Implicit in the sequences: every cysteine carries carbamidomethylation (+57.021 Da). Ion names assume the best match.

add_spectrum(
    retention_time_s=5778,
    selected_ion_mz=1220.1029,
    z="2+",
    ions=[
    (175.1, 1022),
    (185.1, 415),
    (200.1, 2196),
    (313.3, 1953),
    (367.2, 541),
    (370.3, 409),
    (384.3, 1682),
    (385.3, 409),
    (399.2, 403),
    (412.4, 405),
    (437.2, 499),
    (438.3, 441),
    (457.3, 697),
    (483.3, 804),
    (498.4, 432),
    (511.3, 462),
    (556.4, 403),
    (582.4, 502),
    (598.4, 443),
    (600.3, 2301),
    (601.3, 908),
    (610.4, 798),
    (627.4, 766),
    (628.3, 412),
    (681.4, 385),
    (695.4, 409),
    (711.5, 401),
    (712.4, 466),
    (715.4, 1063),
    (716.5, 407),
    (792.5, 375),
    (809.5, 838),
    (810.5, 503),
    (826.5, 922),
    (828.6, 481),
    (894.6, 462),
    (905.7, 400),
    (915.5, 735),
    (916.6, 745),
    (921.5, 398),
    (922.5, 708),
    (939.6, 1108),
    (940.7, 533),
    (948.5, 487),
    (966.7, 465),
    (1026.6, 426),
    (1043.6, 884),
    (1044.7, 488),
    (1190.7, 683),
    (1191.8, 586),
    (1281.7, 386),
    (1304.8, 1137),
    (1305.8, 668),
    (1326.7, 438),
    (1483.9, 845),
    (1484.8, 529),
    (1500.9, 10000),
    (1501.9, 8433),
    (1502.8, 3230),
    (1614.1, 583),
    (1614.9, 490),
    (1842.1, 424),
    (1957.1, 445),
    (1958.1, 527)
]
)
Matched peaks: 175.1 is y1, 437.2 is y3, 600.3 is y4, 715.4 is y5, 828.6 is y6, 915.5 is y7, 1043.6 is y8, 1190.7 is y9, 1304.8 is y10, 1500.9 is y12, 1842.1 is y15, 1957.1 is y16, 200.1 is b2, 313.3 is b3, 384.3 is b4, 483.3 is b5, 598.4 is b6, 712.4 is b7, 826.5 is b8, 939.6 is b9, 582.4 is y4-H2O, 1026.6 is y8-NH3, 1483.9 is y12-NH3, 367.2 is b4-NH3, 695.4 is b7-NH3, 809.5 is b8-NH3, 922.5 is b9-NH3, 385.3 is b4 isotope, 601.3 is y4 isotope, 716.5 is y5 isotope, 940.7 is b9 isotope, 1044.7 is y8 isotope, 1191.8 is y9 isotope, 1305.8 is y10 isotope, 1484.8 is y12-NH3 isotope, 1501.9 is y12 isotope, 1958.1 is y16 isotope
Candidates:
1. AQIAVDNNIPVNFQSLDYFDR | 99%
Chemical formula: C109H163N29O35
Theoretical neutral mass: 2438.1866 Da
Precursor error: +1.9 ppm
Bonds covered: 17 of 20
Species: Toxoplasma gondii
Stretches of unproven order: A1-Q2, P10-V11, F19-D20

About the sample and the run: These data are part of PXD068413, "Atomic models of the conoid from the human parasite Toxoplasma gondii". Taxon: Toxoplasma gondii. Digest: trypsin. Recorded on Orbitrap Eclipse. Expect fragment mass errors of up to 0.5 m/z.